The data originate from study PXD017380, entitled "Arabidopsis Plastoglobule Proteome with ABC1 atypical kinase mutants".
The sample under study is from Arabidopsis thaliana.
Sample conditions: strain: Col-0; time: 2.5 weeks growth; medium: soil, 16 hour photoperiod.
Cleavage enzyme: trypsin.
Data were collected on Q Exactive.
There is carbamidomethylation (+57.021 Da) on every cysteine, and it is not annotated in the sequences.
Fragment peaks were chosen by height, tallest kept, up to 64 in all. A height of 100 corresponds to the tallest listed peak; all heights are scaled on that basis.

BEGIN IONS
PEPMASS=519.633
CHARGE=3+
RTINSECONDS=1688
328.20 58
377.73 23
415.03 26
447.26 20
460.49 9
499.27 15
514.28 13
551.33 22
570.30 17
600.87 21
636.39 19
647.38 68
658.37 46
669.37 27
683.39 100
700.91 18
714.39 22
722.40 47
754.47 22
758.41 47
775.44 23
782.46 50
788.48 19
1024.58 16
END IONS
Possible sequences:
#1 LQDRGIVQSINVSK, 0.99
Mods: none; Elemental formula: C66H117N21O22; Calculated monoisotopic mass: 1555.8682 Da; Share of listed intensity explained: 64%; Bond coverage: 9 of 13
Peak assignments:
- 447.26: y4
- 647.38: y6 +SI
- 775.44: y7 +Q
- 600.87: y11++
- 658.37: y12++ +D
- 722.40: y13++ +Q
- 570.30: b5
- 683.39: b6 +I
- 782.46: b7 +V
- 499.27: b9++ +QS
- 758.41: y7-NH3
- 754.47: a7